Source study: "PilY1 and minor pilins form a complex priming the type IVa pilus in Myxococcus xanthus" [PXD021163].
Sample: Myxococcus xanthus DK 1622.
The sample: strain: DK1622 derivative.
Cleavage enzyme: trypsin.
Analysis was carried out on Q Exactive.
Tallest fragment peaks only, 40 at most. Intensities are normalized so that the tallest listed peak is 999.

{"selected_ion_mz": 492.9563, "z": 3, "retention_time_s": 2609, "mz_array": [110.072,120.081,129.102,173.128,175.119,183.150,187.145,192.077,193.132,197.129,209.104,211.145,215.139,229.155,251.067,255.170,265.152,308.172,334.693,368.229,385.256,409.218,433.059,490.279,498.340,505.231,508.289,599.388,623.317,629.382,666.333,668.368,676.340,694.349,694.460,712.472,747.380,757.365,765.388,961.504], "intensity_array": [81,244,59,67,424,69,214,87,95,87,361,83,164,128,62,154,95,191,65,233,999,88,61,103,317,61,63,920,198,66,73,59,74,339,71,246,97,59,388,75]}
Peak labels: 175.119 is y1, 385.256 is y3, 193.132 is y3(2+), 498.340 is y4, 599.388 is y5, 712.472 is y6, 209.104 is b2, 308.172 is b3, 409.218 is b4, 508.289 is b5, 623.317 is b6, 694.349 is b7, 765.388 is b8, 368.229 is y3-NH3, 694.460 is y6-H2O, 490.279 is b5-H2O, 676.340 is b7-H2O, 747.380 is b8-H2O, 961.504 is b10-H2O, 183.150 is internal IP-CO, 187.145 is internal LT-CO, 197.129 is internal LT-H2O, 211.145 is internal IP, 215.139 is internal LT, 110.072 is H immonium
Proposed sequence: AHVTVDAALTIPLR (confidence 99%)
Chemical formula: C66H113N19O19
Precursor mass error: +0.7 ppm
Cleavages seen: 11 of 13
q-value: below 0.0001
Protein: Bacterial surface antigen (D15) domain-containing protein (MXAN_1188, Q1DD26)
Protein positions: 479-492
Organism: Myxococcus xanthus